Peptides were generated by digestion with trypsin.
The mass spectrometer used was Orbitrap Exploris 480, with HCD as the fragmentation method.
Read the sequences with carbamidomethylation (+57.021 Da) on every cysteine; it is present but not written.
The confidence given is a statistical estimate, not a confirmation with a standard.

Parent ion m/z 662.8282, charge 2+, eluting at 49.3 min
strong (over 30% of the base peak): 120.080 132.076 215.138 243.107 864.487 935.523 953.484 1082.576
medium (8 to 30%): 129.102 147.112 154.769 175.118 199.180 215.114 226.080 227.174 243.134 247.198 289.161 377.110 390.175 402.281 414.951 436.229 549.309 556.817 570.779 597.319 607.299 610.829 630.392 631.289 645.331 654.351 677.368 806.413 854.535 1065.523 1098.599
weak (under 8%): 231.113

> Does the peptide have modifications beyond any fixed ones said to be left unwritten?
No modification to report.

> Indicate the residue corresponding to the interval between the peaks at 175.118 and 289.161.
Difference 114.043, in line with asparagine (N) (residue mass 114.043).

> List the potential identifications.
{"LEEFEQLFNR": "almost certain"}

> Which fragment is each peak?
mz,ion
120.080,F immonium
175.118,y1
215.138,a2
243.134,b2
289.161,y2
436.229,y3
549.309,y4
677.368,y5
806.413,y6
953.484,y7

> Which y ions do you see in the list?
y1, y2, y3, y4, y5, y6 and y7.